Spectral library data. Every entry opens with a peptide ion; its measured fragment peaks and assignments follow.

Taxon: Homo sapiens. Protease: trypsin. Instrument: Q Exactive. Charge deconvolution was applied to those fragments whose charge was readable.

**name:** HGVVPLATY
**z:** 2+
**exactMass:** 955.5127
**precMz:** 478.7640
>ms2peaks
147.112   11;
159.076   4;
165.055   21;
167.055   3;
171.112   3;
173.091   4 "internal AT";
173.128   14;
175.119   6;
182.068   3;
182.081   45 "y(1)";
183.149   3;
185.128   3 "internal LA";
191.117   21;
192.579   3;
195.087   24 "b(2)";
197.129   5 "internal VP";
201.122   4;
211.976   3;
219.112   12;
221.905   2;
225.124   3;
237.124   4;
239.094   3;
242.149   32;
243.113   3;
243.133   30;
244.165   3;
245.642   18 "b(5)^2";
246.139   2;
249.122   4;
260.160   16;
265.118   6 "y(2)-H2O";
276.145   7 "b(3)-H2O";
278.124   5;
282.181   5 "internal PLA";
283.127   34 "y(2)";
293.113   19;
294.154   26 "b(3)";
299.062   7;
311.138   4;
336.156   18 "y(3)-H2O";
347.171   6;
355.069   11;
365.227   17 "a(4)";
388.227   3 "b(8)^2";
393.224   100 "b(4)";
440.181   5;
469.758   12 "p-H2O^2";
476.261   13;
504.292   3;
514.698   4;
552.302   5;
575.335   6;
589.309   4;
603.360   48 "b(6)";
645.360   11 "y(6)-H2O";
674.394   51 "b(7)";
677.611   4;
699.375   17;
758.445   5;
775.442   11 "b(8)";
798.440   11;
844.389   6;
845.474   5
END
Probability: 99%

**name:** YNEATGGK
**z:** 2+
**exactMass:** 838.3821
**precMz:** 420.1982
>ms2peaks
147.043   3;
147.112   4 "y(1)";
149.023   100;
167.033   4;
174.777   1;
175.118   4;
177.031   9;
204.132   1 "y(2)";
233.091   4;
242.928   2;
244.092   1;
253.073   3;
261.085   3 "b(2)-NH3";
261.154   9 "y(3)";
276.153   2;
278.112   3 "b(2)";
306.793   2;
322.657   3;
323.818   2;
324.802   28;
325.903   2;
326.799   13;
344.811   2;
347.189   2;
355.891   2;
362.201   14 "y(4)";
411.225   3;
433.240   7 "y(5)";
460.277   7;
474.226   13;
544.267   3 "y(6)-H2O";
555.194   2;
562.278   18 "y(6)";
589.250   3;
646.188   2;
659.297   3 "y(7)-NH3";
664.335   10;
676.322   16 "y(7)";
686.460   2
END
Probability: 99%

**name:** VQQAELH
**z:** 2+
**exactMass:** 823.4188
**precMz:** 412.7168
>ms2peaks
141.065   1;
141.795   1;
145.060   3;
147.112   3;
156.064   2;
156.076   46 "y(1)";
163.223   1;
175.118   11;
183.076   2 "internal AE-H2O";
187.143   8;
194.080   5;
201.087   4 "internal AE";
211.107   11 "b(2)-NH3";
222.658   2;
228.134   20 "b(2)";
235.144   33;
240.097   11;
246.156   10;
251.149   3 "y(2)-H2O";
257.329   2;
263.139   4;
269.160   22 "y(2)";
299.160   3;
311.134   8 "internal QAE-H2O";
329.144   9 "internal QAE";
380.193   9 "y(3)-H2O";
384.756   2;
398.203   7 "y(3)";
404.204   2 "p-NH3^2";
424.215   2;
439.197   4;
442.225   4 "internal QAEL";
469.238   22 "y(4)";
485.288   3;
503.254   3;
549.280   3;
553.273   2;
560.276   100;
579.290   13 "y(5)-H2O";
580.273   40 "y(5)-NH3";
597.295   18 "y(5)";
611.339   3;
641.337   4;
659.343   10;
707.344   27 "y(6)-H2O";
708.323   24 "y(6)-NH3";
725.361   3 "y(6)"
END
Probability: 99%

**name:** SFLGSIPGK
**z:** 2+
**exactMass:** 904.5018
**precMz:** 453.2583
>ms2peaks
143.117   2;
144.080   3;
147.112   9 "y(1)";
149.294   1;
151.743   1;
155.117   32;
159.091   2;
162.090   4;
166.085   11;
173.128   12 "internal SI-CO";
175.118   3;
177.102   4;
189.068   3;
196.144   3;
199.179   3;
200.139   2;
201.122   2 "internal SI";
203.102   3;
203.121   65;
204.134   4 "y(2)";
207.112   89 "a(2)";
223.107   18;
231.115   18;
233.164   2;
235.107   27 "b(2)";
240.135   2 "internal LGS-H2O";
258.143   2 "internal LGS";
283.173   2 "y(3)-H2O";
288.136   4;
301.186   100 "y(3)";
329.307   2;
343.229   2;
354.145   14;
379.211   2;
390.069   2;
414.270   5 "y(4)";
435.330   2;
455.261   2;
501.301   3 "y(5)";
557.810   4;
558.322   31 "y(6)";
607.324   3;
666.386   2;
671.406   34 "y(7)";
703.400   4
END
Probability: 99%

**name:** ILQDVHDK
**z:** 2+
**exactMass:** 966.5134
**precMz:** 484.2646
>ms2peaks
141.927   5;
147.112   18 "y(1)";
157.097   3;
160.395   3;
175.119   7;
181.096   3;
185.164   50;
199.180   78 "a(2)";
201.122   4;
213.159   9;
227.175   20 "b(2)";
235.143   16;
237.124   5;
244.093   4 "internal QD";
244.164   9;
253.093   7 "internal HD";
262.140   7 "y(2)";
272.172   7;
352.164   6 "internal DVH";
362.669   21 "y(6)-NH3^2";
371.174   4 "y(6)^2";
399.197   25 "y(3)";
427.721   9 "y(7)^2";
442.275   7;
461.235   7;
475.258   17 "p-H2O^2";
498.267   23 "y(4)";
574.298   19;
578.223   6;
593.310   8;
613.292   28 "y(5)";
638.296   24;
689.319   74;
703.372   20;
708.323   7;
723.349   19 "y(6)-H2O";
724.325   55 "y(6)-NH3";
741.353   100 "y(6)";
753.319   43;
754.323   52;
854.432   89 "y(7)"
END
Probability: 99%